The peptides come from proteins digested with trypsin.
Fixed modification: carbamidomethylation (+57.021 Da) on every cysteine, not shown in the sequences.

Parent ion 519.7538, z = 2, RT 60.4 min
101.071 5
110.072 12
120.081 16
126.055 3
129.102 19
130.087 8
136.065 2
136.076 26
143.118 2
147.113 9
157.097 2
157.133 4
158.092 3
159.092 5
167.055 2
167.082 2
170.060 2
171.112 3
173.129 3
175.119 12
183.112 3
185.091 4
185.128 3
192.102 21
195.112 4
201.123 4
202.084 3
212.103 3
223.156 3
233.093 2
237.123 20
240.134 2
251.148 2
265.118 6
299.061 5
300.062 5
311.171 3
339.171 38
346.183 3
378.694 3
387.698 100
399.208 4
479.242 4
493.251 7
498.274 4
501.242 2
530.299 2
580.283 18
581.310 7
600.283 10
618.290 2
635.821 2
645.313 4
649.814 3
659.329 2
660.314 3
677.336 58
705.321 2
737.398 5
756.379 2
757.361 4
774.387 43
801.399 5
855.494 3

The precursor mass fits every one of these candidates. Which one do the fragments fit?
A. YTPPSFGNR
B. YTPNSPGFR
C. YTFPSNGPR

A

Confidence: 99%
Peaks accounted for: y7++ (387.698); y6+ (677.336); y7+ (774.387); y6++ (339.171); immonium Y (136.076); a2+ (237.123); y5+ (580.283); immonium F (120.081); y1+ (175.119); y4+ (493.251); b2+ (265.118); y7-NH3+ (757.361); internal PP (195.112); internal PS (185.091); y3+ (346.183); y7-H2O++ (378.694); y1-NH3+ (158.092); y6-NH3+ (660.314); y6-H2O+ (659.329); y7-H2O+ (756.379); internal PS-H2O (167.082); internal PS-CO (157.097)